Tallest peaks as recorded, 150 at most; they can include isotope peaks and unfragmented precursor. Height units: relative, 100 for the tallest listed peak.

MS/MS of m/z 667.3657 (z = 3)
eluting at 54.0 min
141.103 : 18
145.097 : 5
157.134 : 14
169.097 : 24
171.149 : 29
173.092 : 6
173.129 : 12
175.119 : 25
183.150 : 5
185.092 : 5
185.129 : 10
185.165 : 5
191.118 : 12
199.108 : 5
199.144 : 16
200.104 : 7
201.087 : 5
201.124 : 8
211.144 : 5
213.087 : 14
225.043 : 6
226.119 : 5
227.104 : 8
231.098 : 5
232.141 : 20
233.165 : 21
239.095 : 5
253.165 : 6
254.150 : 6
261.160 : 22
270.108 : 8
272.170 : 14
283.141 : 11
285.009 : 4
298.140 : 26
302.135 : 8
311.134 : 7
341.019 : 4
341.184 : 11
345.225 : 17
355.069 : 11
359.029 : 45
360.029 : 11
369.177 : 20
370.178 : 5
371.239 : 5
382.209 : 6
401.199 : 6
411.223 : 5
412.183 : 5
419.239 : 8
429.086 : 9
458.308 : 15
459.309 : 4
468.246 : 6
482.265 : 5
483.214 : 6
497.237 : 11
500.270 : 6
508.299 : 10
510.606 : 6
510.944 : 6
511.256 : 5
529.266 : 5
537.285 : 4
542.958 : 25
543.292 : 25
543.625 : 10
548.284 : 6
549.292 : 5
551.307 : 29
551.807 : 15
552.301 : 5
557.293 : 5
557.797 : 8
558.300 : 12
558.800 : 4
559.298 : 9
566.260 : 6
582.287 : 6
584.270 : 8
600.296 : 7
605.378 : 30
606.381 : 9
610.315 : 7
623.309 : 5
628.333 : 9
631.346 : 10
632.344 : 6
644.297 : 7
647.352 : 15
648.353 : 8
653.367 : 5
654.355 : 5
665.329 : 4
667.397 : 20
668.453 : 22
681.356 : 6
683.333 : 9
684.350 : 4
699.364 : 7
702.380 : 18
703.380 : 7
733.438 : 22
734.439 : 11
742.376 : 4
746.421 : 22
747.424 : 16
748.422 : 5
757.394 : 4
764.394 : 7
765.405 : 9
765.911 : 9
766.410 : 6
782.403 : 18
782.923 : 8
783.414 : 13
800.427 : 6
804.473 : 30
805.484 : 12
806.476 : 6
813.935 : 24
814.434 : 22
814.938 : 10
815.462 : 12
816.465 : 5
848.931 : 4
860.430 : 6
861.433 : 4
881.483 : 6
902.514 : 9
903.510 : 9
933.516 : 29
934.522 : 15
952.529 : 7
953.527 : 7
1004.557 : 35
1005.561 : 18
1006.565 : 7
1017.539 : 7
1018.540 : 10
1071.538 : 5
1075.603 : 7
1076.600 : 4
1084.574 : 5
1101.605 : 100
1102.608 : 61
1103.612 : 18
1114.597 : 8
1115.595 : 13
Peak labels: 1101.61 is y10 | 1102.61 is y10 iso1 | 1004.56 is y9 | 605.38 is y5 | 804.47 is y7 | 933.52 is y8 | 551.31 is y10(2+) | 171.15 is a2 | 298.14 is int. PAE | 175.12 is y1 | 733.44 is y6 | 369.18 is int. PAEA | 232.14 is y2 | 1005.56 is y9 iso1 | 782.40 is b9-H2O | 1103.61 is y10 iso2 | 345.23 is y3 | 199.14 is b2 | 458.31 is y4 | 551.81 is y10(2+) iso1 | 934.52 is y8 iso1 | 805.48 is y7 iso1 | 734.44 is y6 iso1 | 497.24 is int. PAEAQ | 606.38 is y5 iso1 | 628.33 is b7 | 302.14 is int. TEA | 200.10 is int. AGA | 1006.57 is y9 iso2 | 610.32 is b7-H2O | 699.36 is b8 | 500.27 is b5 | 681.36 is b8-H2O | 557.29 is b6 | 411.22 is b4-H2O | 482.27 is b5-H2O | 1084.57 is y10-NH3 | 370.18 is int. PAEA iso1 | 459.31 is y4 iso1
Leading candidate: VVTEAGAATVPAEAQFIIGR
How sure: near certain, 99%
Modified residues: none | Precursor mass error: +0.7 ppm | Matched intensity: 41% | Bond coverage: 15 of 19 | Protein: ABC transporter ATP-binding protein (FRAAL1581, Q0RQD9) | Protein positions: 8-27 | Taxon: Frankia alni | Order taken from the database: T3-A5, T9-V10

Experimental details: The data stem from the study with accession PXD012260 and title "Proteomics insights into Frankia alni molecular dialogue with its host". Source organism: Frankia alni ACN14a. The sample: strain: ACN14a. Digestion protease: trypsin. Instrument of acquisition: Q Exactive.